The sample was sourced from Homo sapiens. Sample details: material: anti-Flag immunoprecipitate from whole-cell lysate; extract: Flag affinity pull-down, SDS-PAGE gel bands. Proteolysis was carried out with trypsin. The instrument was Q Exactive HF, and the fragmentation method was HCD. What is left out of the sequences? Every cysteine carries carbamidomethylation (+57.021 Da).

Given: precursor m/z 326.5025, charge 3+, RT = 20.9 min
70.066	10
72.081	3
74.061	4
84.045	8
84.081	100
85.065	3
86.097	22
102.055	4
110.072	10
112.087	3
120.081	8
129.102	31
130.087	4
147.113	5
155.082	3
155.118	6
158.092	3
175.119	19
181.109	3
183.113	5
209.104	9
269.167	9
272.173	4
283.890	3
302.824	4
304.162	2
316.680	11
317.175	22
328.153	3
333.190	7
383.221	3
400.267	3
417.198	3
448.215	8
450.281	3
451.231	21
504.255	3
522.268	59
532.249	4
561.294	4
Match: AHAHLDTGR - very high, 99%
Chemical formula: C40H64N16O13
Theoretical neutral mass: 976.4839 Da
Error: +1.8 ppm
Intensity explained: 22%
Bonds covered: 6 of 8
Species: Homo sapiens
Neutral mass: 976.486 Da
Order not fixed by the main ion series: A3-H4, T7-G8
Interpreted peaks: 175.119 is y1; 333.190 is y3; 448.215 is y4; 561.294 is y5; 302.824 is y8+++; 209.104 is b2; 417.198 is b4; 158.092 is y1-NH3; 181.109 is a2; 74.061 is immonium T; 86.097 is immonium L/I; 110.072 is immonium H; 112.087 is immonium R-NH3